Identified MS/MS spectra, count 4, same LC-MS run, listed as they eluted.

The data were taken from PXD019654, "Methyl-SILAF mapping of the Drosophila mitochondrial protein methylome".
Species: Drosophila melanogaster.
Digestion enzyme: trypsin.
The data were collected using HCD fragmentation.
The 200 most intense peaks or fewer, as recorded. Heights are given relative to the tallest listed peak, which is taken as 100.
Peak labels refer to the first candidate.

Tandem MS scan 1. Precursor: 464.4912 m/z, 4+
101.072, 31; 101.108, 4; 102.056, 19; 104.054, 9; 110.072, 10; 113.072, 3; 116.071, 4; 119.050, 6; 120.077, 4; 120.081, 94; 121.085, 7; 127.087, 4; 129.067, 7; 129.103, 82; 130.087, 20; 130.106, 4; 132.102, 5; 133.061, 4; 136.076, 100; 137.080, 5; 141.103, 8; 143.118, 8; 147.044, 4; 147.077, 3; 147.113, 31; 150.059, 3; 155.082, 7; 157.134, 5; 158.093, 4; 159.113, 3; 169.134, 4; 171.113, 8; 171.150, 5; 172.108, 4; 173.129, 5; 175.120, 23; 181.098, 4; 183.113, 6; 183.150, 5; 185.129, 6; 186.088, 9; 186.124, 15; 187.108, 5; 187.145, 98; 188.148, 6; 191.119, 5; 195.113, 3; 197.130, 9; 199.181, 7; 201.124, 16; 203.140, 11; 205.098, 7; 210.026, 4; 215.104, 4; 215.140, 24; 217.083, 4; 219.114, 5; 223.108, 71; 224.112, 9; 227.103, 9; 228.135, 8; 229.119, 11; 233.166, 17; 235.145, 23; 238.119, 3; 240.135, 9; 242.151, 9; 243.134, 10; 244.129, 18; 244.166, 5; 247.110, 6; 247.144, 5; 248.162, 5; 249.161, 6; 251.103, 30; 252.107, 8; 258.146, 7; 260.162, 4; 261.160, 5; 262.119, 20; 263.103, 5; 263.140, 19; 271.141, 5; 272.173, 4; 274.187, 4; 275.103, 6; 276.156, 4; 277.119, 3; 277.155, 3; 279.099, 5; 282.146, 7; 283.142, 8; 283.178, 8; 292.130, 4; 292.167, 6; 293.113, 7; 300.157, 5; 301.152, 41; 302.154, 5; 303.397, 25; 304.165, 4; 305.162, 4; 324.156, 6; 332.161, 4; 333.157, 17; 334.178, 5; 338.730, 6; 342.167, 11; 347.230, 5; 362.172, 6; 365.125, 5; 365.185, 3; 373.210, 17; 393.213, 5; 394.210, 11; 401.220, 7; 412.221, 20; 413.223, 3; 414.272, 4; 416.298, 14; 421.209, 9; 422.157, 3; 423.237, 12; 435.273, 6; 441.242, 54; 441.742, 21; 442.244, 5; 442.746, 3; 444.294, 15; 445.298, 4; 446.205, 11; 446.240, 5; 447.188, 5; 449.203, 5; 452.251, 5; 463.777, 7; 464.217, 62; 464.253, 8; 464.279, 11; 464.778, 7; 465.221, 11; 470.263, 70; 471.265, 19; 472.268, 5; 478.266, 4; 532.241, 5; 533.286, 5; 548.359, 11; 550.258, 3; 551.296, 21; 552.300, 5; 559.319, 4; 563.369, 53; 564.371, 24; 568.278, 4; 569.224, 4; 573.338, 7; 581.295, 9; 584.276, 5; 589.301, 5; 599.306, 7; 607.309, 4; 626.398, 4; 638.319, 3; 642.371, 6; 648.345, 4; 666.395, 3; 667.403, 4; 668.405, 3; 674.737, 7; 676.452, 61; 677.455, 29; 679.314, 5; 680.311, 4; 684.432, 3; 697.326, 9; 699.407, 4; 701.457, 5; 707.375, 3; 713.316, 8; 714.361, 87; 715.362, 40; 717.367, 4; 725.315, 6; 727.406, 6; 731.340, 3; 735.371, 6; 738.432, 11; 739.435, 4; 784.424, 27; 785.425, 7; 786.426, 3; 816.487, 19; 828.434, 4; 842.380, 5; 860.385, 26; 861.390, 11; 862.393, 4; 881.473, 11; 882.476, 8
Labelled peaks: imm(Y) at 136.076; imm(F) at 120.081; y1-H2O at 129.103; y4 at 470.263; y8 2+ at 441.242; y1 at 147.113; y7 at 784.424; b6 at 860.385; y8 2+ M+1 at 441.742; int(PGKE) at 412.221; y1-NH3 at 130.087; imm(E) at 102.056; y4 M+1 at 471.265; y3 at 373.210; y8 at 881.473; b6 M+1 at 861.390; b3 at 421.209; y5-H2O at 581.295; y8 M+1 at 882.476; b5 at 713.316; int(PGK) at 283.178; y5 at 599.306; imm(F) M+1 at 121.085; y7 M+1 at 785.425; y2-H2O at 258.146; b2 at 292.167; int(EPP) at 324.156; y6 at 727.406; imm(Y) M+1 at 137.080; y5 2+ at 300.157; y3 2+ at 187.108; y4-H2O at 452.251; y8 2+ M+2 at 442.244; y4 M+2 at 472.268; b6-H2O at 842.380; a3 at 393.213; b4 at 584.276; y2 at 276.156; y12 2+ at 717.367; int(EYEF) at 569.224; b6 M+2 at 862.393; imm(K) at 101.108; y1-H2O M+1 at 130.106; int(PGKE) M+1 at 413.223; int(EYE) at 422.157; y8 2+ M+3 at 442.746; y7 M+2 at 786.426
Best hit: YKEYEFIPGKEPPEK picked at isotope +1 - 0.99
Modified residues: none; Molecular formula: C88H128N18O26

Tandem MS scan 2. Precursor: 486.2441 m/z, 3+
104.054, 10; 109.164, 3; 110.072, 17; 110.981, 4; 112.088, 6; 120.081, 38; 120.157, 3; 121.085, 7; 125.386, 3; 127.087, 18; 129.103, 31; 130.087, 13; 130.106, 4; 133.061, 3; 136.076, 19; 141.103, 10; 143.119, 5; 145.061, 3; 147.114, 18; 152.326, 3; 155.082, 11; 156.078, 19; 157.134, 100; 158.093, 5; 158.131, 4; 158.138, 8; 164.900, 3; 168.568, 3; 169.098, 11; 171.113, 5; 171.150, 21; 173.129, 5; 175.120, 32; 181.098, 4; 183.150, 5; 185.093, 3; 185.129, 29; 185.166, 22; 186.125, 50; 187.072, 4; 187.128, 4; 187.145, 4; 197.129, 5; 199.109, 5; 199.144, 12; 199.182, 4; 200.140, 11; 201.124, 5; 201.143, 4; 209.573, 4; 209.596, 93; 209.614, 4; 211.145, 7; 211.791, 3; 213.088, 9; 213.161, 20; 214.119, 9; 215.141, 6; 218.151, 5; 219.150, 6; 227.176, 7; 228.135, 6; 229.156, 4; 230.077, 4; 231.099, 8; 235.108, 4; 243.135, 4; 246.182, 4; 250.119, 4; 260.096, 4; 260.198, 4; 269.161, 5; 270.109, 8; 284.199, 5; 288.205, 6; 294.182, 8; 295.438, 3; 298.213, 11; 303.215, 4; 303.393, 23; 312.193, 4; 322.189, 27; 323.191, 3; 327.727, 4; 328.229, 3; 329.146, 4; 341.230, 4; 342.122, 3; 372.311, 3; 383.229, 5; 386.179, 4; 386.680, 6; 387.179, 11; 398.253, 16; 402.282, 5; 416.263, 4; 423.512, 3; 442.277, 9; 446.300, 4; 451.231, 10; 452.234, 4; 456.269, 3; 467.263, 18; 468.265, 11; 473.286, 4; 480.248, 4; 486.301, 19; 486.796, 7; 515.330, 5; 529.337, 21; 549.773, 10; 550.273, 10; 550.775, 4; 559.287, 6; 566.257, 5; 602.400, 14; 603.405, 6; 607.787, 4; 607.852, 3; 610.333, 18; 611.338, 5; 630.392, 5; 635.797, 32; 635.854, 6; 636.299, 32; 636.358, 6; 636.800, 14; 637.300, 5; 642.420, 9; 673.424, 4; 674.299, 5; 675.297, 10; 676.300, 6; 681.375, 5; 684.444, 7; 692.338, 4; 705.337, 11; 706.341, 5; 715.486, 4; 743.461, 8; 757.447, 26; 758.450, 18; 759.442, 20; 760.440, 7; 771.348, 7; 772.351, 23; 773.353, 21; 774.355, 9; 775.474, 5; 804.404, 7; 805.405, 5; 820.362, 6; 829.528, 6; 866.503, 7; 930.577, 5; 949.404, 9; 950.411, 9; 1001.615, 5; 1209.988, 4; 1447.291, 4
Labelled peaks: a2 at 157.134; imm(F) at 120.081; y10 2+ M+1 at 636.299; y1 at 175.120; y10 2+ at 635.797; b2 at 185.129; y2 at 322.189; imm(Y) at 136.076; y10 2+ M+2 at 636.800; y5-NH3 at 705.337; y8 2+ at 549.773; y8 2+ M+1 at 550.273; y3 at 451.231; a2 M+1 at 158.138; imm(F) M+1 at 121.085; y6-NH3 at 804.404; imm(R-NH3) at 112.088; y10 2+ M+3 at 637.300; y6-NH3 M+1 at 805.405; y4 at 566.257; y1-NH3 at 158.093; y5-NH3 M+1 at 706.341; y3 M+1 at 452.234; y8 2+ M+2 at 550.775; y11 2+ at 692.338; y2 M+1 at 323.191
Best hit: ALGDNYVRDEFR picked at isotope +2 - 0.99
Modified residues: none; Molecular formula: C63H95N19O21

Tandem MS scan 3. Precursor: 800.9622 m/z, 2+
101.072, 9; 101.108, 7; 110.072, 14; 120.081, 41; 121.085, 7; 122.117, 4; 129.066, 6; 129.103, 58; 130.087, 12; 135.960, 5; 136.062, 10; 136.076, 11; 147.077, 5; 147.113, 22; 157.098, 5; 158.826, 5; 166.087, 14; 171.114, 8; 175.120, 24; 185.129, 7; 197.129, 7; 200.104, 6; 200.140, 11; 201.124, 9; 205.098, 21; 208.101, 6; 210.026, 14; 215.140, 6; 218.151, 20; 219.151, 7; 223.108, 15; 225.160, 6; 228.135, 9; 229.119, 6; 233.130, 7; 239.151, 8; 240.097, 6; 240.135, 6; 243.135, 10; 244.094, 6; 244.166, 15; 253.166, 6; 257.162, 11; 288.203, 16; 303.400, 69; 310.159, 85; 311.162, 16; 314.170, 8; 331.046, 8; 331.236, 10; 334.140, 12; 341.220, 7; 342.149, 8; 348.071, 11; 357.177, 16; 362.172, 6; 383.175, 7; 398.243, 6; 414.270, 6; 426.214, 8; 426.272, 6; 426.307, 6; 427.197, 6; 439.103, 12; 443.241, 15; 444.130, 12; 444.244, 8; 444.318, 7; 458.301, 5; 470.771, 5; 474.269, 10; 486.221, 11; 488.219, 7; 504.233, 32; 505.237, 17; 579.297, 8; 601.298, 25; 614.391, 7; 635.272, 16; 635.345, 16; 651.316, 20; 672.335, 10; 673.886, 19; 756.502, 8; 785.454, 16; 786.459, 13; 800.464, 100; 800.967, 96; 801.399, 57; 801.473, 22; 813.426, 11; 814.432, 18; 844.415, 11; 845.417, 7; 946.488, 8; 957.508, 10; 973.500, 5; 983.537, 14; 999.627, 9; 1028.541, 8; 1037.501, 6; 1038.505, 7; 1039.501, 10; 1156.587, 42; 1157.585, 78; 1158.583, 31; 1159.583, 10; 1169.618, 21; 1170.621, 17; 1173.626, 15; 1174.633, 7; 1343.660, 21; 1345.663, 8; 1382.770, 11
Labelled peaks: precursor 2+ at 800.464; precursor 2+ M+1 at 800.967; b10 M+1 at 1157.585; y1-H2O at 129.103; b10 at 1156.587; b10 M+2 at 1158.583; b5 at 601.298; y1 at 147.113; precursor 2+ M+2 at 801.473; y2 at 218.151; b11 2+ at 635.345; y1-NH3 at 130.087; b7 at 844.415; b12 at 1382.770; y2-H2O at 200.140; b8 at 957.508; b10 M+3 at 1159.583; y3 at 331.236; y9 at 999.627; y2-NH3 at 201.124; imm(Q) at 101.072; y7 at 756.502; b9 at 1028.541; imm(K) at 101.108; b7 M+1 at 845.417; y4 at 444.318; b2-NH3 at 253.166; y4-H2O at 426.307
Best hit: LRESDKDLAQLIAK picked at isotope +1 - 0.99
Modified residues: none; Molecular formula: C69H122N20O23

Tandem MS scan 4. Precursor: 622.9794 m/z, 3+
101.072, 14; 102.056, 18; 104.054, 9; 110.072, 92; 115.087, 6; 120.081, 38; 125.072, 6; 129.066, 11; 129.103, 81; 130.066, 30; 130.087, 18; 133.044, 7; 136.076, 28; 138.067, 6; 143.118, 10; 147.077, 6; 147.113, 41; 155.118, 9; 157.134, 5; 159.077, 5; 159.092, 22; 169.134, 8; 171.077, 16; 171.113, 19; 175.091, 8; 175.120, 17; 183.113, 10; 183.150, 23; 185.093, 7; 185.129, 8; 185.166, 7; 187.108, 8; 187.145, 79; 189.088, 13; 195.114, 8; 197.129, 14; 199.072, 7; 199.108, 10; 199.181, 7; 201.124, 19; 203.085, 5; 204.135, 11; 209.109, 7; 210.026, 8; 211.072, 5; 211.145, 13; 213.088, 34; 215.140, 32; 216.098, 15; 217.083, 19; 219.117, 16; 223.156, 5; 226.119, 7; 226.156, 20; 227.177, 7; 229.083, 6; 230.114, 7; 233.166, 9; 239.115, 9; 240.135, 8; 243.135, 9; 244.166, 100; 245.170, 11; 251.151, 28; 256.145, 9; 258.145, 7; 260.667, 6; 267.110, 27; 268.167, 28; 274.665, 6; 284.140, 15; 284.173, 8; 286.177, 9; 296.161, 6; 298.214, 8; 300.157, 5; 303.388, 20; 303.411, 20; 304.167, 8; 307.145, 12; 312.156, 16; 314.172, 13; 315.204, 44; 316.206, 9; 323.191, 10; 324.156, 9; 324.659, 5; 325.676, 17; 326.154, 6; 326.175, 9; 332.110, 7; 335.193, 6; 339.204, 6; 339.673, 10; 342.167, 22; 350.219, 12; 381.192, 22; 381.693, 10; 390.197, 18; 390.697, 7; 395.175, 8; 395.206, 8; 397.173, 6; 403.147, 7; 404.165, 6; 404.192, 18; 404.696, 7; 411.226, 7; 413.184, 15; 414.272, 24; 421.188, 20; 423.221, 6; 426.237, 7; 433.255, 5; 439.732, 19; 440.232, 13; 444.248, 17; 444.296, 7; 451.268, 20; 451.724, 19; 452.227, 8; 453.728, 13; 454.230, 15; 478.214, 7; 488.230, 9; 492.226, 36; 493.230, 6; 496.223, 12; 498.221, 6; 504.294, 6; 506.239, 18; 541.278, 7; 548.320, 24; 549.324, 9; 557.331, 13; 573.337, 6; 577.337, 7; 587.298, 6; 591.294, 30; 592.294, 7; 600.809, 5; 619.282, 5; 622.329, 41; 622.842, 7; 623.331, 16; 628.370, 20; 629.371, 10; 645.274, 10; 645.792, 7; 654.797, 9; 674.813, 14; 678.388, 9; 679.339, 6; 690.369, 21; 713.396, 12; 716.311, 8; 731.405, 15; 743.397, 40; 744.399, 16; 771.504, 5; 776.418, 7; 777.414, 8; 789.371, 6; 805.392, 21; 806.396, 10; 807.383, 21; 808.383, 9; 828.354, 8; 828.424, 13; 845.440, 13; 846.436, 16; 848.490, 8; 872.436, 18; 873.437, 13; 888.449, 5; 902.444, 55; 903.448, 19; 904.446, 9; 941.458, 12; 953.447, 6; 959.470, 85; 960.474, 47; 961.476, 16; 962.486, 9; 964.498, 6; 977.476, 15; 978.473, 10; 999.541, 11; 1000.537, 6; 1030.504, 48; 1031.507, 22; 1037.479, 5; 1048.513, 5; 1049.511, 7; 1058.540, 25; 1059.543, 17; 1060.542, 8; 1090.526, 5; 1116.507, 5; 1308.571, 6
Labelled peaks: y2 at 244.166; imm(H) at 110.072; y9 at 959.470; y1-H2O at 129.103; y9 M+1 at 960.474; y3 at 315.204; y1 at 147.113; y7 at 743.397; b2 at 267.110; y10 at 1058.540; imm(W) at 159.092; b6 at 807.383; y2-H2O at 226.156; y6 at 628.370; y1-NH3 at 130.087; b6 2+ at 404.192; imm(E) at 102.056; y8 at 872.436; y4 at 444.248; y10 M+1 at 1059.543; y9 M+2 at 961.476; y7 M+1 at 744.399; int(PWE) at 413.184; b7 2+ M+1 at 454.230; int(ALE) at 314.172; y8 M+1 at 873.437; b7 2+ at 453.728; y5 at 557.331; y9-H2O at 941.458; y2 M+1 at 245.170; b5 2+ at 339.673; y6 M+1 at 629.371; y3 M+1 at 316.206; a2 at 239.115; y9 M+3 at 962.486; b11 2+ at 654.797; b6 M+1 at 808.383; y10 M+2 at 1060.542; int(PWE-H2O) at 395.175; b3 at 395.206; int(EKPW) at 541.278; b6 2+ M+1 at 404.696; int(SEDA) at 403.147; int(SED) at 332.110; b11-H2O 2+ at 645.792; int(LEAP) at 411.226; y4-H2O at 426.237; int(ALE-H2O) at 296.161; b6-H2O at 789.371; b10 2+ at 619.282; int(DAL) at 300.157
Best hit: HEKPWEVSEDALEAPK picked at isotope +2 - 0.99
Modified residues: none; Molecular formula: C83H125N21O28